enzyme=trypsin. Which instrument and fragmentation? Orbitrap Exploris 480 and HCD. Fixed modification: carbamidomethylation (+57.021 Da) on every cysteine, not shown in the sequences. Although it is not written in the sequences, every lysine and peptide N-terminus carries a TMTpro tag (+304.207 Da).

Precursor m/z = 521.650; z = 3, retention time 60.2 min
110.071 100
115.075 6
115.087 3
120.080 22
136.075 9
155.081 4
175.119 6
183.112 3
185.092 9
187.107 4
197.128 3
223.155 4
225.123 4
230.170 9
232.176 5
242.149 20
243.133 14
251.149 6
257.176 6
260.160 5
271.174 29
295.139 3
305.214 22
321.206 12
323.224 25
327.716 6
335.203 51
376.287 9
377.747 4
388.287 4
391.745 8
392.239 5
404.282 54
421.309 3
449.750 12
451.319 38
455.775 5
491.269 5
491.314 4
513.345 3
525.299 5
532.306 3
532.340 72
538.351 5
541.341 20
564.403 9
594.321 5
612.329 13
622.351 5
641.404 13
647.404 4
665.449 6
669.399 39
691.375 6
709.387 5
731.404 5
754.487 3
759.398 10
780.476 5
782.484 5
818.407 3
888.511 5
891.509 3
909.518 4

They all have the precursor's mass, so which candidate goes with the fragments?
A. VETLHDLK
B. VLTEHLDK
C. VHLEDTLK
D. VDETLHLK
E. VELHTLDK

C
b and y ions matched in the spectrum: 3 for A, 2 for B, 11 for C, 3 for D and 4 for E.

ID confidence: firm
Fragment ions: immonium H at 110.071, b2²⁺ at 271.174, cleaved tag at 305.214, b3²⁺ at 327.716, a1 at 376.287, b4²⁺ at 392.239, b1 at 404.282, b5²⁺ at 449.750, y1 at 451.319, b6-H2O²⁺ at 491.269, a2 at 513.345, b2 at 541.341, y2 at 564.403, y3 at 665.449, y4 at 780.476, y5-H2O at 891.509, y5 at 909.518